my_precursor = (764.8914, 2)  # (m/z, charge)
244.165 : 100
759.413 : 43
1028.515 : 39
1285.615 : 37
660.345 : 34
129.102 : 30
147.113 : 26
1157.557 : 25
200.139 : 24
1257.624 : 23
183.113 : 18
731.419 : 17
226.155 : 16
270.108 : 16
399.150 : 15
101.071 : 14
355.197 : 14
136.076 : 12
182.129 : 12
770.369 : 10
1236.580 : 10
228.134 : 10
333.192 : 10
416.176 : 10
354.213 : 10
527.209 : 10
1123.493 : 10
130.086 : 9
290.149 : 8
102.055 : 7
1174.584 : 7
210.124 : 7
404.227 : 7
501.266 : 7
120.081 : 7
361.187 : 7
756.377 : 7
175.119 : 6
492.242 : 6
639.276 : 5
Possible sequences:
1. RVAGFEVPGDEQPK: good
Modifications: none; Calculated monoisotopic mass: 1527.7682 Da; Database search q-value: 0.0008; From protein: Phycobilisome rod-core linker polypeptide (Synpcc7942_2030, Q31LK9); Observed mass: 1527.768 Da; Specificity: one end was not made by the enzyme; Stretches of unproven order: R1-E6, P8-D10
Annotation:
imm Q: 101.071
imm E: 102.055
imm F: 120.081
y1-H2O: 129.102
y1-NH3: 130.086
y1: 147.113
y2-H2O: 226.155
internal VAG: 228.134
y2: 244.165
internal PGD: 270.108
y3-H2O: 354.213
y3-NH3: 355.197
internal PGDE: 399.150
y4: 501.266
internal PGDEQ: 527.209
b6: 660.345
a7: 731.419
p-NH3++: 756.377
b7: 759.413
y7: 770.369
b10: 1028.515
b11: 1157.557
a12: 1257.624
b12: 1285.615

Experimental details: Sample from Synechococcus elongatus PCC 7942 = FACHB-805. Conditions of this sample: strain: PCC 7942; material: isolated thylakoid membranes; genotype: wild type; medium: BG11; treatment: growth light (40 µmol photons m-2 s-1); time: 14 days. enzyme=trypsin. The measurements were made on Q Exactive.